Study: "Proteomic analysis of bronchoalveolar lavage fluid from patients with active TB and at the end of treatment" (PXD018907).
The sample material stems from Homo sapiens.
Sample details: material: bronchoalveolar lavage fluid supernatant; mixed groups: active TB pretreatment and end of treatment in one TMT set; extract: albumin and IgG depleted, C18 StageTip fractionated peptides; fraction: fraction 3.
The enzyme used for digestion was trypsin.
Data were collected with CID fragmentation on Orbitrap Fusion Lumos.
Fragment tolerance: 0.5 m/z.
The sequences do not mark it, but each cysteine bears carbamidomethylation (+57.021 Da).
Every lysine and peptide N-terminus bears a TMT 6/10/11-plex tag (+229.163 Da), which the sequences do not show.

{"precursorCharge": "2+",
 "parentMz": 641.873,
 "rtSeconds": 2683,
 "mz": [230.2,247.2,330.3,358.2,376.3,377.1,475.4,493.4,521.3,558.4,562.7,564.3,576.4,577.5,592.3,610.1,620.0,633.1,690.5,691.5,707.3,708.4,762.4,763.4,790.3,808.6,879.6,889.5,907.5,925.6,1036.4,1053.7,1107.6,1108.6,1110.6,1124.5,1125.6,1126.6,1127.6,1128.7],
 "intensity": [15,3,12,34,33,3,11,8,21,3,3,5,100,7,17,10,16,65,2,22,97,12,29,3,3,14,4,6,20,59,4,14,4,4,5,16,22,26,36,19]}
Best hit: QYADTVK - 99%
Modified residues: only the fixed ones; Molecular formula: C52[13C]8H97N11[15N]2O17; Share of listed intensity explained: 74%; Cleavages seen: 6 of 6; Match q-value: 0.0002; Protein: Monocyte differentiation antigen CD14 (CD14, P08571); Taxon: Homo sapiens
Marked peaks:
y3	576.4
b4	707.3
precursor-H2O²⁺	633.1
y6	925.6
b1	358.2
y1	376.3
y5	762.4
y4	691.5
b2	521.3
b6	907.5
b3	592.3
b5	808.6
b4 M+1	708.4
a1	330.3
y2	475.4
a2	493.4
y3 M+1	577.5
b6-H2O	889.5
a3	564.3
y5 M+1	763.4
b5-H2O	790.3
y1 M+1	377.1
y3-H2O	558.4